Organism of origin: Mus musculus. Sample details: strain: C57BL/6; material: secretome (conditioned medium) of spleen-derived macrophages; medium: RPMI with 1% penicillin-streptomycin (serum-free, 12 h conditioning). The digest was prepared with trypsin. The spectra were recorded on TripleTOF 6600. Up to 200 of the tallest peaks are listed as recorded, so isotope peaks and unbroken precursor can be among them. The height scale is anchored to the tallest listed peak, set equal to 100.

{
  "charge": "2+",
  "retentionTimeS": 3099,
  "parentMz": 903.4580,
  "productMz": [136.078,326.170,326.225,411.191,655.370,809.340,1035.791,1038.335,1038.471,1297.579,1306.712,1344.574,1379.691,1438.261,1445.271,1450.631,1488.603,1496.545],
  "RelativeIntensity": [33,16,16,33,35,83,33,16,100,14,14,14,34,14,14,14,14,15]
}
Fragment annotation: {"655.370": "b6", "809.340": "y6", "1038.471": "y8", "1379.691": "y11"}
Hits:
1. LELADLLTQNPEM[Oxidation]FR (prob. 90%)
Mods: oxidation on M13; Elemental formula: C79H128N20O26S; Backbone bonds with an ion: 4 of 14; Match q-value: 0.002; From protein: Ubiquitin/ISG15-conjugating enzyme E2 L6 (Ube2l6, Q9QZU9); Position in protein: 123-137; Precursor neutral mass: 1804.901 Da